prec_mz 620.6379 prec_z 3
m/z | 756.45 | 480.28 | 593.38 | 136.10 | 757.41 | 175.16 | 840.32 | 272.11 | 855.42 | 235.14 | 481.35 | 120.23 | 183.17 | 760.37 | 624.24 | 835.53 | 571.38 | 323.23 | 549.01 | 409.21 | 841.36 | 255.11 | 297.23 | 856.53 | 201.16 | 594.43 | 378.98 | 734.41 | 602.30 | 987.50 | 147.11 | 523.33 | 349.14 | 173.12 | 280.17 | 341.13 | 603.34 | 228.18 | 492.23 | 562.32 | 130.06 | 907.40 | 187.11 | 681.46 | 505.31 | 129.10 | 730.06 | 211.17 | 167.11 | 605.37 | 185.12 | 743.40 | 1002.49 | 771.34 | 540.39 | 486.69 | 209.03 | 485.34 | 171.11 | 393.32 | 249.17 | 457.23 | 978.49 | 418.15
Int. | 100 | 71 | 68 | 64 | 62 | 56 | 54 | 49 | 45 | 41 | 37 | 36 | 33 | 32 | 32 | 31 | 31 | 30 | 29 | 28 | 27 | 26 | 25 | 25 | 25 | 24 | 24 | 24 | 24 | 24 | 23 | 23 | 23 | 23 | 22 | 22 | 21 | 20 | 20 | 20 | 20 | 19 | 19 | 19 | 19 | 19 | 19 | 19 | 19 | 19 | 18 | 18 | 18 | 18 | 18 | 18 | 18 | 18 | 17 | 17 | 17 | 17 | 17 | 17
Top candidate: RAS[Phospho]TQFSFVYLAHPR
Probability: 65%
Could also be: RAST[Phospho]QFSFVYLAHPR - 30%
These differ only in where the modification sits.
Observed mass: 1858.892 Da
Peak labels (top candidate):
120.23,imm. F
129.10,a1
136.10,imm. Y
175.16,y1
228.18,b2
255.11,y2-NH3
272.11,y2
297.23,b3-H3PO4 or y5++
409.21,y3
480.28,y4
593.38,y5
594.43,y5 M+1
624.24,b5
756.45,y6
757.41,y6 M+1
760.37,b7-H3PO4
771.34,b6
840.32,b7-H2O
841.36,b7-H2O M+1
855.42,y7
856.53,y7 M+1
907.40,b8-H3PO4
1002.49,y8

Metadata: The sample comes from Mus musculus. For these measurements the instrument was Orbitrap Fusion Lumos. The fragment scans are low resolution (about ±0.5 m/z).